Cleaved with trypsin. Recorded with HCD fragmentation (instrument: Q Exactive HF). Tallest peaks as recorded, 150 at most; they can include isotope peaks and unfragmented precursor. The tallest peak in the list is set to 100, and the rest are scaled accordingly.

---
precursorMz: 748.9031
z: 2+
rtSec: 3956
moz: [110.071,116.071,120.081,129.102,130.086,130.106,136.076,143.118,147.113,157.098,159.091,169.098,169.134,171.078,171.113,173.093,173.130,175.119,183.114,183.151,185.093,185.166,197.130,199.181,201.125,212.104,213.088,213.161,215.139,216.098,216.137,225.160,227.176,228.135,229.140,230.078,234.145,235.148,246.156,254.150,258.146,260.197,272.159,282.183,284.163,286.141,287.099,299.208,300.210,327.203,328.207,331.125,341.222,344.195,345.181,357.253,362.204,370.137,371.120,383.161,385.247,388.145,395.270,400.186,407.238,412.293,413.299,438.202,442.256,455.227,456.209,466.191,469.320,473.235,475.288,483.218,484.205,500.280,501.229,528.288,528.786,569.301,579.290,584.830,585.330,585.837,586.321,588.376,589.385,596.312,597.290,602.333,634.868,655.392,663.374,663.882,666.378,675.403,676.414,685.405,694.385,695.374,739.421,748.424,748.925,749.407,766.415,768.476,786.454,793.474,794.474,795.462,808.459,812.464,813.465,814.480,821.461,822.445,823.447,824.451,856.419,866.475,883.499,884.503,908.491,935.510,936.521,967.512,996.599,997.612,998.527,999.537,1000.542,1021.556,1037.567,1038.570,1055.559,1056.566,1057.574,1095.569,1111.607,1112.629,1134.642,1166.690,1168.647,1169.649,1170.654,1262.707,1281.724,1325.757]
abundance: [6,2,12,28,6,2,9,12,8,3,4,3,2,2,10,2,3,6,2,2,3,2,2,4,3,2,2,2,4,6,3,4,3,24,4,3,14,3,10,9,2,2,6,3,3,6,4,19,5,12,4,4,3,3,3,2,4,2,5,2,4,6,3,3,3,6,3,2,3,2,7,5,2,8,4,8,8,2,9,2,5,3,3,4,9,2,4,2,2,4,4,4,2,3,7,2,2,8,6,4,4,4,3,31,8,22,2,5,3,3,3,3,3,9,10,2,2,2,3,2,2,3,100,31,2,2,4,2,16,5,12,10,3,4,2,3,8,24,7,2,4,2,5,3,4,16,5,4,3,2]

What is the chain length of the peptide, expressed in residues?
14 residues in total.

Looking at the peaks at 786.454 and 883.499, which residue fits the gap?
The gap is 97.045, which matches proline (P), residue mass 97.053.

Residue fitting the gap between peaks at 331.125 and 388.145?
The separation is 57.020, consistent with glycine (G) at residue mass 57.021.

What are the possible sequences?
TNDGLIPAIIQDAR
Probability correct: 90%

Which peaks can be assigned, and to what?
y1 175.119 | b2 216.098 | y2 246.156 | int. IPA 282.183 | int. DGL 286.141 | int. NDG 287.099 | b3 331.125 | b4-H2O 370.137 | b4-NH3 371.120 | b4 388.145 | int. NDGL 400.186 | y8(2+) 442.256 | a5 473.235 | b5-H2O 483.218 | b5-NH3 484.205 | b5 501.229 | b6-H2O 596.312 | b6-NH3 597.290 | y5 602.333 | y7 786.454 | y8-NH3 866.475 | y8 883.499 | y8 M+1 884.503 | y9 996.599 | y9 M+1 997.612 | y11 1166.690 | y12 1281.724

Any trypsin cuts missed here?
The peptide contains none.

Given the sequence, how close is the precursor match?
Using the theoretical m/z of 748.9070, one obtains an error of -5.2 ppm.

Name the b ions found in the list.
b2, b3, b4 and b5.

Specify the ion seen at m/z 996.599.
You are looking at y9 at m/z 996.599, which corresponds to the last 9 residues (IPAIIQDAR), charge 1+.